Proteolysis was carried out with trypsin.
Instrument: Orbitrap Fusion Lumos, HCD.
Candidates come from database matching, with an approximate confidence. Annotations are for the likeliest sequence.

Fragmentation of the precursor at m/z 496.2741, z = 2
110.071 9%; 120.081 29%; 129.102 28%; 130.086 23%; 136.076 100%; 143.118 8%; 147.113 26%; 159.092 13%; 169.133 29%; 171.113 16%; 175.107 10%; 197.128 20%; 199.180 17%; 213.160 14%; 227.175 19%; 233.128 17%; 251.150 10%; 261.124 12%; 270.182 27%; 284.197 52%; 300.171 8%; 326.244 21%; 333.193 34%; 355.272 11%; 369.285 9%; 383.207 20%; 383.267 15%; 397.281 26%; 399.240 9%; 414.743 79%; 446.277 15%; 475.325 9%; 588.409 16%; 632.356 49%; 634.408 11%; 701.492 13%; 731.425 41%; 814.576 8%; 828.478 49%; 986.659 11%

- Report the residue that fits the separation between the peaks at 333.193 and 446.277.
  Gap: 113.084 | Match: leucine or isoleucine (L/I) | Residue mass: 113.084

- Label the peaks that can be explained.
  147.113 [y1 +K] | 333.193 [y2 +W] | 446.277 [y3 +L] | 632.356 [y4 +W] | 731.425 [y5 +V] | 828.478 [y6 +P] | 414.743 [y6(2+)] | 261.124 [b2 +YP] | 129.102 [y1-18] | 130.086 [y1-17] | 233.128 [a2] | 169.133 [int PV-28] | 197.128 [int PV] | 300.171 [int WL] | 383.207 [int PVW] | 399.240 [int VWL] | 136.076 [immonium Y] | 159.092 [immonium W]

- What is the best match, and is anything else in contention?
  YPVWLWK
Certainty: 0.99

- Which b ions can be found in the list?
  b2.

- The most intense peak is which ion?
  The peak at m/z 136.076 is immonium Y: the immonium ion of tyrosine.